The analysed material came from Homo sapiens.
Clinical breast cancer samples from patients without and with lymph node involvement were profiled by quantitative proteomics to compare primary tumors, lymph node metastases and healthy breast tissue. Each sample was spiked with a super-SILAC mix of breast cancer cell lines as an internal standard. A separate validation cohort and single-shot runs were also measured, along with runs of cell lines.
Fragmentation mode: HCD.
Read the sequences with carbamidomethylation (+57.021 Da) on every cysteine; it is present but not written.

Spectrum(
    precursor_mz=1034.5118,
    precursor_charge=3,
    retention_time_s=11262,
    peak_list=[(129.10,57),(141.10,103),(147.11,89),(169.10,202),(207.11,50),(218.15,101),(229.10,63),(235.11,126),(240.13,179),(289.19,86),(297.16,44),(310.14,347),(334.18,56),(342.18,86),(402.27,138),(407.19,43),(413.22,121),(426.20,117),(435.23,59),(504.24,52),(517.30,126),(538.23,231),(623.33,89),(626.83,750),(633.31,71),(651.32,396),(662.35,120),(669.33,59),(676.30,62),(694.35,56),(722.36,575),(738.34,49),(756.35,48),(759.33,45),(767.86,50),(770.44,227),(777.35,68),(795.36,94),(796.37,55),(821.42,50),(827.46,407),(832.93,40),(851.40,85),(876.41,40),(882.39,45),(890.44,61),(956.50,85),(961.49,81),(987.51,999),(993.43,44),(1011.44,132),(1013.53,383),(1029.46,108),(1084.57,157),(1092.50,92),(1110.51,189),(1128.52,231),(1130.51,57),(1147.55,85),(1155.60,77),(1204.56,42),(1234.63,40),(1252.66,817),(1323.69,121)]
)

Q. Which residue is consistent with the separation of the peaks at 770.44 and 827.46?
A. The separation is 57.02, consistent with glycine (G) at residue mass 57.02.

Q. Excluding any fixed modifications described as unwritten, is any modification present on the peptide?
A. None.

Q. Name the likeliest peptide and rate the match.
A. SFVTSFSGSEVPPDPMLAPAAGEGPGVDLAAK
Confidence: 0.99

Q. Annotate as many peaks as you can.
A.
129.10 y1-H2O
141.10 int AP-CO
147.11 y1
169.10 int AP
207.11 a2
218.15 y2
229.10 int PM
235.11 b2
240.13 int APA
289.19 y3
297.16 int PAAG
310.14 int PPD
334.18 b3
342.18 int PML
402.27 y4
407.19 int PPDP
413.22 int PMLA
426.20 int PAAGE
435.23 b4
504.24 b5-H2O
517.30 y5
538.23 int PPDPM
626.83 y14(2+)
651.32 b6-H2O
662.35 y15(2+)
669.33 b6
738.34 b7-H2O
756.35 b7
770.44 y8
827.46 y9
832.93 y18(2+)
882.39 b9-H2O
956.50 y10
987.51 y21(2+)
1011.44 b10-H2O
1013.53 y11
1029.46 b10
1084.57 y12
1110.51 b11-H2O
1128.52 b11
1155.60 y13
1252.66 y14
1323.69 y15

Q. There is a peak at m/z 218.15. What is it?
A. The annotation at m/z 218.15 is y2, which stands for the last 2 residues (AK), charge 1+.